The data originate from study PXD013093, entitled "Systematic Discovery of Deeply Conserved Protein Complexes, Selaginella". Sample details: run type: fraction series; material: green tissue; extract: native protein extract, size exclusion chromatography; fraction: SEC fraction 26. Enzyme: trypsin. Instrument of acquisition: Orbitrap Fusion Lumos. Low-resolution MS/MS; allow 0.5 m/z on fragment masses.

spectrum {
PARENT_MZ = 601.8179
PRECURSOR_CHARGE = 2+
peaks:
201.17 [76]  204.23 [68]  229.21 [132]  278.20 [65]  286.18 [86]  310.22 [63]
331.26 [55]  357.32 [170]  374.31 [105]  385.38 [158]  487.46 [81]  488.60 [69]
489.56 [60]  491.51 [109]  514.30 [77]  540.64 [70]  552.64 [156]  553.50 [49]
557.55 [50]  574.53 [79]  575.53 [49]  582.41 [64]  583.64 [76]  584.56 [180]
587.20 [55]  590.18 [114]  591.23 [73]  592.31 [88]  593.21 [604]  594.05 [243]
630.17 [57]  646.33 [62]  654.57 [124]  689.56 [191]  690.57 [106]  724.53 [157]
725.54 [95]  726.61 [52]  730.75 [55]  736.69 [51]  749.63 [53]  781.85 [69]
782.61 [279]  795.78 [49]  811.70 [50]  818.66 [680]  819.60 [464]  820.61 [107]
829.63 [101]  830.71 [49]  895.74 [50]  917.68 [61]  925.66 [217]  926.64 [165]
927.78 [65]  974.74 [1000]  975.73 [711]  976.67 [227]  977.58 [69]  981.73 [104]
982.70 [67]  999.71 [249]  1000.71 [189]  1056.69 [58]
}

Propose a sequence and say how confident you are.
VEGVEDSIGIGK (firm, 99%)

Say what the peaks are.
201.17 [a2]; 204.23 [y2]; 229.21 [b2]; 286.18 [b3]; 357.32 [a4 or y4-NH3]; 374.31 [y4]; 385.38 [b4]; 487.46 [y5]; 514.30 [b5]; 552.64 [y11 2+]; 557.55 [y6-NH3]; 574.53 [y6]; 593.21 [p-H2O 2+]; 689.56 [y7]; 690.57 [y7 isotope]; 818.66 [y8]; 819.60 [y8 isotope]; 829.63 [b8]; 830.71 [b8 isotope]; 917.68 [y9]; 974.74 [y10]; 975.73 [y10 isotope]; 981.73 [b10-H2O]; 982.70 [b10-H2O isotope]; 999.71 [b10]; 1000.71 [b10 isotope]; 1056.69 [b11]

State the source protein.
Phospholipase D (SELMODRAFT_267774, D8RUM2), residues 38 to 49 (not unique: other genes encoding it, 1).

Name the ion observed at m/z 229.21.
Peak m/z 229.21 -> b2: the first 2 residues (VE), charge 1+.